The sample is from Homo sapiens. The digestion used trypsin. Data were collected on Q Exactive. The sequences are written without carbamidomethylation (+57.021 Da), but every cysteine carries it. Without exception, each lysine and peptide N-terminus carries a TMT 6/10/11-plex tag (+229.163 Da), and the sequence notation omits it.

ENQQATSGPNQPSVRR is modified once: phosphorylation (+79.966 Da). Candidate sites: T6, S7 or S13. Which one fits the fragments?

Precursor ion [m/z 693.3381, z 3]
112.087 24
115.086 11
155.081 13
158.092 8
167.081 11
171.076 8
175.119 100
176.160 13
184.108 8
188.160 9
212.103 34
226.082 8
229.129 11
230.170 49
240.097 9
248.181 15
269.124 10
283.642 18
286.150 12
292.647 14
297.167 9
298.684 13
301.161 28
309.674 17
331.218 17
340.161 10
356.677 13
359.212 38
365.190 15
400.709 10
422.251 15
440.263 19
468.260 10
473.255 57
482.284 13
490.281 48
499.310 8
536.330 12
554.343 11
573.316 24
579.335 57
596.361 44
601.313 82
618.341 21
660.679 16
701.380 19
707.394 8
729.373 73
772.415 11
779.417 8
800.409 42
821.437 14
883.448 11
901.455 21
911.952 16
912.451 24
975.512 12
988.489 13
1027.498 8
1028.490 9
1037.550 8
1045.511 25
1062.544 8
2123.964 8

Ion(s) b7 at 988.489 and b8 at 1045.511: match for S13, no match for S7. Judged by b6 at 901.455, b7 at 988.489 and b8 at 1045.511, the fit is to S13 and not to T6. The modification is on S13: ENQQATSGPNQPS[Phospho]VRR.

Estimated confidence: very strong, 99%
Peak annotations: [(112.09, "imm(R-17)"), (155.08, "internal-GP"), (158.09, "y1-17"), (175.12, "y1"), (184.11, "internal-PN-28"), (212.10, "internal-PN"), (230.17, "intact tag"), (269.12, "internal-GPN"), (298.68, "y5-98^2+"), (331.22, "y2"), (340.16, "internal-PNQ"), (359.21, "b1"), (468.26, "y8-98^2+"), (473.26, "b2"), (499.31, "y4-98"), (573.32, "a3"), (596.36, "y5-98"), (601.31, "b3"), (660.68, "precursor-98^3+"), (701.38, "a4"), (729.37, "b4"), (772.42, "a5"), (800.41, "b5"), (883.45, "b6-18"), (901.46, "b6"), (988.49, "b7"), (1027.50, "b8-18"), (1028.49, "b8-17"), (1045.51, "b8")]